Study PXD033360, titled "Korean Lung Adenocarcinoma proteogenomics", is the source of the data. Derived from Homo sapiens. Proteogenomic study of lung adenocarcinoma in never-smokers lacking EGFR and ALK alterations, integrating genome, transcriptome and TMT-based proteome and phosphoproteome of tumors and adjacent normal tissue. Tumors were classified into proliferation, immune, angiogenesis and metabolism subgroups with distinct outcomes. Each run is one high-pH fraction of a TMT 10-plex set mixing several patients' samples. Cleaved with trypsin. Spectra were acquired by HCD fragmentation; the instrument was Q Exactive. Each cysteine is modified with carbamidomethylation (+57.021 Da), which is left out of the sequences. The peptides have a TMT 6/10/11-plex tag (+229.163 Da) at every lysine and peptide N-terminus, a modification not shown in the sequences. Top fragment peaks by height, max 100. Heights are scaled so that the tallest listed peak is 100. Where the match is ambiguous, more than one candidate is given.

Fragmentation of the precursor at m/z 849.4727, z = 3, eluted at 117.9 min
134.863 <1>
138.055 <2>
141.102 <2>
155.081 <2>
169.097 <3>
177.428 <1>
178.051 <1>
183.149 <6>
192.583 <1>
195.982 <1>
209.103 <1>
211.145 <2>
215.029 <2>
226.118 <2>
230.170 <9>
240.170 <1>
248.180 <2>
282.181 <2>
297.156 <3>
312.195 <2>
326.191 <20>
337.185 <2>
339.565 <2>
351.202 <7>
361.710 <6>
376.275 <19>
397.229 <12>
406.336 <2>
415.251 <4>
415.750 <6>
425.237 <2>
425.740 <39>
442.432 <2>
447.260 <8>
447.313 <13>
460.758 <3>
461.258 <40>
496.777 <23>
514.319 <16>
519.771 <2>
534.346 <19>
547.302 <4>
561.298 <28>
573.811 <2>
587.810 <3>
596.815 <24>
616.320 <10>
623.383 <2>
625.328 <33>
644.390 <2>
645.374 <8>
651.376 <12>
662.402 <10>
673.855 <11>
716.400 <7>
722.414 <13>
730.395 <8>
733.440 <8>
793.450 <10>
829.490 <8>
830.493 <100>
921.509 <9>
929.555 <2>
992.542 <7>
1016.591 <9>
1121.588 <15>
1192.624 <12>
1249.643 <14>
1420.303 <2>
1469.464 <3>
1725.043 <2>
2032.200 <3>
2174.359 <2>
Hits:
- QGVHAAGAAEAGPLASVPAQSAK 0.98
Molecular formula: C105[13C]8H186N30[15N]2O34; Calculated monoisotopic mass: 2545.4018 Da; Matched intensity: 89%; Bond coverage: 21 of 22; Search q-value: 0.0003
Annotated peaks:
* 376.275 = y1
* 447.313 = y2
* 534.346 = y3
* 662.402 = y4
* 733.440 = y5
* 830.493 = y6
* 415.750 = y6 2+
* 929.555 = y7
* 1016.591 = y8
* 415.251 = b2
* 514.319 = b3
* 651.376 = b4
* 326.191 = b4 2+
* 722.414 = b5
* 361.710 = b5 2+
* 793.450 = b6
* 397.229 = b6 2+
* 425.740 = b7 2+
* 921.509 = b8
* 461.258 = b8 2+
* 992.542 = b9
* 496.777 = b9 2+
* 1121.588 = b10
* 561.298 = b10 2+
* 1192.624 = b11
* 596.815 = b11 2+
* 1249.643 = b12
* 625.328 = b12 2+
* 673.855 = b13 2+
* 730.395 = b14 2+
* 644.390 = y4-H2O
* 645.374 = y4-NH3
* 587.810 = b11-H2O 2+
* 616.320 = b12-H2O 2+
* 623.383 = a4
* 141.102 = int. PA-CO
* 155.081 = int. GP
* 169.097 = int. PA
* 183.149 = int. PL-CO
* 209.103 = int. HA
* 211.145 = int. PL
* 226.118 = int. AGP
* 282.181 = int. PLA
* 297.156 = int. PAQ
* 230.170 = whole tag